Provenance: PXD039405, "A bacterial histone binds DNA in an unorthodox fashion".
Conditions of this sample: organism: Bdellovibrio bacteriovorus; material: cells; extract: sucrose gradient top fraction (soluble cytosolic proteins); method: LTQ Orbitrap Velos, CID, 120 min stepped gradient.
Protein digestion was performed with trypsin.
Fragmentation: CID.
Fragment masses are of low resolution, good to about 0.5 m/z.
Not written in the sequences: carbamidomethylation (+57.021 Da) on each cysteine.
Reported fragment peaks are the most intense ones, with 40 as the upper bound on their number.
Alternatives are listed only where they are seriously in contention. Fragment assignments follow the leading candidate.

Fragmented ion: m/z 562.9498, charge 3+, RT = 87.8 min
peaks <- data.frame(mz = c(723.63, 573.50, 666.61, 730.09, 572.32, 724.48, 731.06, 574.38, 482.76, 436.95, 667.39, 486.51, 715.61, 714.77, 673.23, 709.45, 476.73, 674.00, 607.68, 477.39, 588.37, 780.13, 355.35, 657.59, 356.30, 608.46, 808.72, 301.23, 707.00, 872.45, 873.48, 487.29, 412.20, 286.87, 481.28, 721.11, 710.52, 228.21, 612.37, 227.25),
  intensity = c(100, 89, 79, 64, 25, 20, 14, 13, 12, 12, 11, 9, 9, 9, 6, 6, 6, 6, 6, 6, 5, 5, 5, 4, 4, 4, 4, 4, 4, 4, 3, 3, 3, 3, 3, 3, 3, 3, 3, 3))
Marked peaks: 723.63 = y_12^2, 573.50 = y_10^2, 666.61 = y_11^2, 572.32 = y_5, 482.76 = y_12^3, 436.95 = y_7^2, 486.51 = y_8^2, 714.77 = y_12-H2O^2 or y_12-NH3^2, 709.45 = y_6, 780.13 = y_13^2, 355.35 = y_6^2, 808.72 = y_14^2, 872.45 = y_7, 286.87 = y_5^2, 710.52 = y_6 isotope, 612.37 = b_6-NH3
Top candidate: AGINWSSVYHPQATR (99%)
Mods: none
Calculated mass: 1685.8274 Da
Intensity explained: 64%
Backbone bonds with an ion: 9 of 14
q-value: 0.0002
Source protein: Uncharacterized protein (Bd2212, Q6ML11)
Position in protein: 886-900
Measured neutral mass: 1685.828 Da